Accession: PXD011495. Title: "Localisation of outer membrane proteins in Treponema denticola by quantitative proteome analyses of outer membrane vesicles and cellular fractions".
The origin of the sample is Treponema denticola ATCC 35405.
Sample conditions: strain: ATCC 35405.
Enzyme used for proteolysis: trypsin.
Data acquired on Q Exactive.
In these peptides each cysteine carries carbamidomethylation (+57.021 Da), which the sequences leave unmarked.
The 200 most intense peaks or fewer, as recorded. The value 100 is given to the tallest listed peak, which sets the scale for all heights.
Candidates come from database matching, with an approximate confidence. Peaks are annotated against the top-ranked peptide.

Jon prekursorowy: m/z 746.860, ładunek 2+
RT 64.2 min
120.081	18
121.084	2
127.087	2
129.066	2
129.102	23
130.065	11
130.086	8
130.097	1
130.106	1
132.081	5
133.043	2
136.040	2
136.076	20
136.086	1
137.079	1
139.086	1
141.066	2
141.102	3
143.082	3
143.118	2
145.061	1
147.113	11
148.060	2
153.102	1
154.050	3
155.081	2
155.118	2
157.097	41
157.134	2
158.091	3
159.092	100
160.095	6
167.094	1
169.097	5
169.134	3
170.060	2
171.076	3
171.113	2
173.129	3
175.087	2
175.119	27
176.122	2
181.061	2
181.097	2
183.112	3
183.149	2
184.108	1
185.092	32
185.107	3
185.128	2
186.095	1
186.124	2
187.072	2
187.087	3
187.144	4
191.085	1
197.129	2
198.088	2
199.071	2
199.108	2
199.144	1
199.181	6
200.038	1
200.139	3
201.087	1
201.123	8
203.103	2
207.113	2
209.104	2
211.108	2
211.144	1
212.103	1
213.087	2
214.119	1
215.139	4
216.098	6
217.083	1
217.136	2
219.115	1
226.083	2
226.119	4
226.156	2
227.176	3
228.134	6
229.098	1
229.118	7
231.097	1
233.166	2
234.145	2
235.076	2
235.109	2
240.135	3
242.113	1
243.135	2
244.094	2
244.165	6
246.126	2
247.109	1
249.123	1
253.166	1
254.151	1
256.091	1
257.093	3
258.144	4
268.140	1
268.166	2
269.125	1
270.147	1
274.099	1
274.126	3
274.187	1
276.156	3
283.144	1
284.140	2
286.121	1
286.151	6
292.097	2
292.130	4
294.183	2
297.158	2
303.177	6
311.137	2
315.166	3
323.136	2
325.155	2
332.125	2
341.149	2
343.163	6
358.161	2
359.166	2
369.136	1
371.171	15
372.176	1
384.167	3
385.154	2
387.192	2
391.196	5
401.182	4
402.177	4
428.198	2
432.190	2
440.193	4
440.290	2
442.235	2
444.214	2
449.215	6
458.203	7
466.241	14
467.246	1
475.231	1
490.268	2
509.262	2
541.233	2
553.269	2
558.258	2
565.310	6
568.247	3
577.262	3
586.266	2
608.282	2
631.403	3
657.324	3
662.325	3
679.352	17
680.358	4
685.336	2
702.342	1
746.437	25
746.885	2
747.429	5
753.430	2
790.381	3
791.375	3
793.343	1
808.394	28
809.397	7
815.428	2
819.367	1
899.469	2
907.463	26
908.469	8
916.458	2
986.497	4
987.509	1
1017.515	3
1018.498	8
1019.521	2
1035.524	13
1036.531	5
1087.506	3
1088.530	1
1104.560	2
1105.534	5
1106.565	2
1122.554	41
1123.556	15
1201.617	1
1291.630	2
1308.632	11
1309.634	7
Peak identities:
- 175.119: y1 +R
- 303.177: y2 +Q
- 466.241: y3 +Y
- 565.310: y4 +V
- 679.352: y5 +N
- 808.394: y6 +E
- 907.463: y7 +V
- 1035.524: y8 +Q
- 1122.554: y9 +S
- 1308.632: y10 +W
- 185.092: b2 +[Delta:H(2)C(2)]-SA
- 371.171: b3 +W
- 458.203: b4 +S
- 586.266: b5 +Q
- 685.336: b6 +V
- 158.091: y1-NH3
- 286.151: y2-NH3
- 449.215: y3-NH3
- 662.325: y5-NH3
- 790.381: y6-H2O
- 791.375: y6-NH3
- 1017.515: y8-H2O
- 1018.498: y8-NH3
- 509.262: y8-H2O²⁺
- 1105.534: y9-NH3
- 553.269: y9-NH3²⁺
- 440.193: b4-H2O
- 568.247: b5-H2O
- 157.097: a2
- 186.124: int. NV-CO
- 198.088: int. SQ-H2O
- 200.139: int. QV-CO
- 201.123: int. VE-CO
- 211.108: int. VE-H2O
- 214.119: int. NV
- 216.098: int. SQ
- 226.083: int. EN-H2O
- 228.134: int. QV
- 229.118: int. VE
- 244.094: int. EN
- 292.130: int. YQ
- 297.158: int. SQV-H2O
- 315.166: int. SQV
- 343.163: int. VEN
- 384.167: int. WSQ-H2O
- 391.196: int. VYQ
- 402.177: int. WSQ
- 136.076: immonium Y
- 159.092: immonium W
- 137.079: immonium Y isotope
- 160.095: immonium W isotope
- 176.122: y1 isotope
- 186.095: b2 isotope
- 372.176: b3 isotope
- 467.246: y3 isotope
- 680.358: y5 isotope
- 809.397: y6 isotope
- 908.469: y7 isotope
- 1036.531: y8 isotope
- 1123.556: y9 isotope
- 1309.634: y10 isotope
Sequence: [Delta:H(2)C(2)]-SAWSQVENVYQR
Confidence: highly likely, 85%
PTMs: an acetaldehyde adduct on the N-terminus | Monoisotopic mass: 1491.7106 Da | Organism: Treponema denticola | Stretches of unproven order: S1-A2